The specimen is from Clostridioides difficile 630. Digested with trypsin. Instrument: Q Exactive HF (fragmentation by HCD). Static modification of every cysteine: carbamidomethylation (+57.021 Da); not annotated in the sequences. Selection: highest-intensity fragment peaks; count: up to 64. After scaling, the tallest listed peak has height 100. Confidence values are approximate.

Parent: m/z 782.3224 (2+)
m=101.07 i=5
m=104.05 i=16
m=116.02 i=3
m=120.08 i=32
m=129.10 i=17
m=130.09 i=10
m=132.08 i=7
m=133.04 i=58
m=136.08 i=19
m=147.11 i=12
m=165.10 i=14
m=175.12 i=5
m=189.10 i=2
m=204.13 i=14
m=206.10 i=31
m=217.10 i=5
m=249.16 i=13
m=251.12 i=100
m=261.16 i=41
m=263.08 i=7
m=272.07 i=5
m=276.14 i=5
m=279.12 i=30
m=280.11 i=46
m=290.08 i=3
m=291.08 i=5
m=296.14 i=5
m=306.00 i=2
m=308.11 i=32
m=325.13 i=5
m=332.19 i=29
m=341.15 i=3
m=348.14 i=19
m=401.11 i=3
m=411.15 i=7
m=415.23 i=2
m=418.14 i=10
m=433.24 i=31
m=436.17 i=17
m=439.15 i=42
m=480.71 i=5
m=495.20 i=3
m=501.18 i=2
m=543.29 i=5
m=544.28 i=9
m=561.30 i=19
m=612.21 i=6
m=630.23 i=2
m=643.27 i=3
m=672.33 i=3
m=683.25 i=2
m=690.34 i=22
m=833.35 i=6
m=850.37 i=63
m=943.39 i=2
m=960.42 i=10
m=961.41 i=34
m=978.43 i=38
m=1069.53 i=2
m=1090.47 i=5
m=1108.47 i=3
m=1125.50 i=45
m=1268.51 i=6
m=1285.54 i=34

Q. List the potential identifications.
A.
* MFCFQCEQTAGGK | near certain, 99%

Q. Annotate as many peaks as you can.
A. {"101.07": "imm Q", "104.05": "imm M", "120.08": "imm F", "129.10": "y1-H2O", "130.09": "y1-NH3", "133.04": "imm C(cam)", "147.11": "y1", "204.13": "y2", "251.12": "a2", "261.16": "y3", "272.07": "CE-H2O internal", "276.14": "FQ internal", "279.12": "b2", "280.11": "FC-CO internal", "290.08": "CE internal", "308.11": "FC internal", "332.19": "y4", "411.15": "a3", "415.23": "y5-H2O", "418.14": "QCE internal", "433.24": "y5", "436.17": "CFQ internal", "439.15": "b3", "480.71": "y9-H2O^2", "543.29": "y6-H2O", "544.28": "y6-NH3", "561.30": "y6", "643.27": "y11^2", "672.33": "y7-H2O", "690.34": "y7", "833.35": "y8-NH3", "850.37": "y8", "960.42": "y9-H2O", "961.41": "y9-NH3", "978.43": "y9", "1108.47": "y10-NH3", "1125.50": "y10", "1268.51": "y11-NH3", "1285.54": "y11"}

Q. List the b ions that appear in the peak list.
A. b2 and b3.